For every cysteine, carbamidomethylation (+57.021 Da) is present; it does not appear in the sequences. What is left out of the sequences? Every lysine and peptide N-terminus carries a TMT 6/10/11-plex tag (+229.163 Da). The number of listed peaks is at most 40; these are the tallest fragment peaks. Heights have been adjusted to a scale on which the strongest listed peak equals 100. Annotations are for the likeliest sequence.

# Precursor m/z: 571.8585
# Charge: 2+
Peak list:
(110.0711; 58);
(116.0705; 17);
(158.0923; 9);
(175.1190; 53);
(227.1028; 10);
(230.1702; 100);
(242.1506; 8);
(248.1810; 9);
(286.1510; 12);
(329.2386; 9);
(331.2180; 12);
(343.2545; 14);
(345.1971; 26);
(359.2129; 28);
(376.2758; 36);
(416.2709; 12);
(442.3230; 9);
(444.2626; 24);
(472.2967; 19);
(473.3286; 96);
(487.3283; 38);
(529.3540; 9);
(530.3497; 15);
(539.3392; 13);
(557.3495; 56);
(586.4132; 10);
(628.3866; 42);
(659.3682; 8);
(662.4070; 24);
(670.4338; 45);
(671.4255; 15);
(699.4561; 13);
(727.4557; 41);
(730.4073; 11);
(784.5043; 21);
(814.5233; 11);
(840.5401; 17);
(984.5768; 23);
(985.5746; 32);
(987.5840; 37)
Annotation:
175.1190 y1
671.4255 y6
784.5043 y7
359.2129 b1
472.2967 b2
628.3866 b4
727.4557 b5
840.5401 b6
158.0923 y1-NH3
286.1510 y2-NH3
331.2180 a1
699.4561 a5
230.1702 tag ion
Call: ELVGVLQR
How sure: 0.99
PTMs: only the fixed ones | Theoretical neutral mass: 1141.7022 Da | Error: +0.2 ppm | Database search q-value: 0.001 | Residues whose order the peaks leave open: V3-G4

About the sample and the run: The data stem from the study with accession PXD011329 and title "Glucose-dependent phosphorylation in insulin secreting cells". Source species: Rattus norvegicus. Sample conditions: strain: INS-1E; material: cell lysate; medium: Krebs-Ringer bicarbonate HEPES buffer; multiplexed conditions: high glucose 16.7 mM and low glucose 2.5 mM at 5, 30 and 60 min. Protease: trypsin. Instrument used: LTQ Orbitrap Elite.